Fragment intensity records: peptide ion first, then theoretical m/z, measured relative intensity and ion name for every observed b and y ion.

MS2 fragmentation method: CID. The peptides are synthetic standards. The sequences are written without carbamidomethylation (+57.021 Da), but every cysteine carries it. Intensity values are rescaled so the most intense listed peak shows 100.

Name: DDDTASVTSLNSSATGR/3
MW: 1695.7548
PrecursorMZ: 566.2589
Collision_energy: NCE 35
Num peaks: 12
333.1881 14 y3
346.6697 10 y7(2+)
404.2252 24 y4
447.1358 7 b4
491.2572 100 y5
497.2516 7 y10(2+)
518.1729 7 b5
546.7858 3 y11(2+)
578.2892 17 y6
590.3018 10 y12(2+)
692.3322 24 y7
704.2733 7 b7

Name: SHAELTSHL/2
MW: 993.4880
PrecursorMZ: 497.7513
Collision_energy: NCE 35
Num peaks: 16
225.0982 67 b2
269.1608 10 y2
269.6346 1 b5(2+)
296.1353 17 b3
356.1928 7 y3
425.1779 13 b4
432.2039 64 b8(2+)
454.2352 25 y8(2+)
457.2405 14 y4
538.2620 9 b5
570.3246 13 y5
639.3097 8 b6
699.3672 27 y6
726.3417 7 b7
770.4043 100 y7
863.4006 2 b8

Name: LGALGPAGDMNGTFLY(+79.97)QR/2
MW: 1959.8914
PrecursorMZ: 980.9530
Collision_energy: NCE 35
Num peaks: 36
303.1775 8 y2
355.2340 4 b4
412.2554 5 b5
509.3082 2 b6
546.2072 34 y3
580.3453 10 b7
605.2598 2 y9(2+)
637.3668 4 b8
659.2913 24 y4
662.7732 10 y10(2+)
691.2839 7 y11(2+)
726.8025 6 y12(2+)
752.3937 16 b9
775.3289 17 y13(2+)
803.8396 100 y14(2+)
806.3597 33 y5
860.3817 59 y15(2+)
883.4342 14 b10
895.9002 62 y16(2+)
907.4073 40 y6
924.4109 31 y17(2+)
964.4288 75 y7
997.4772 4 b11
1054.4987 6 b12
1078.4717 14 y8
1155.5463 10 b13
1209.5122 19 y9
1302.6147 11 b14
1324.5392 11 y10
1381.5607 21 y11
1415.6987 8 b15
1452.5978 7 y12
1549.6505 13 y13
1606.6720 9 y14
1658.7284 1 b16
1786.7870 4 b17

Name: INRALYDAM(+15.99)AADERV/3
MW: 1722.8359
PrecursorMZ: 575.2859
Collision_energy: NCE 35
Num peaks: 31
274.1874 6 y2
330.6692 4 y6(2+)
366.2136 2 b6(2+)
384.2354 2 b3
403.2299 50 y3
404.1869 48 y7(2+)
423.7271 8 b7(2+)
439.7055 19 y8(2+)
455.2725 6 b4
459.2456 19 b8(2+)
497.2189 12 y9(2+)
518.2569 77 y4
532.7633 48 b9(2+)
568.3566 25 b5
589.2940 81 y5
603.8004 19 b11(2+)
635.2926 2 y11(2+)
660.3311 100 y6
661.3139 58 b12(2+)
670.8112 2 y12(2+)
725.8352 6 b13(2+)
731.4199 19 b6
748.8618 4 y13(2+)
803.8857 10 b14(2+)
805.8832 8 y14(2+)
807.3665 27 y7
846.4468 21 b7
878.4036 6 y8
917.4839 25 b8
993.4306 4 y9
1064.5193 2 b9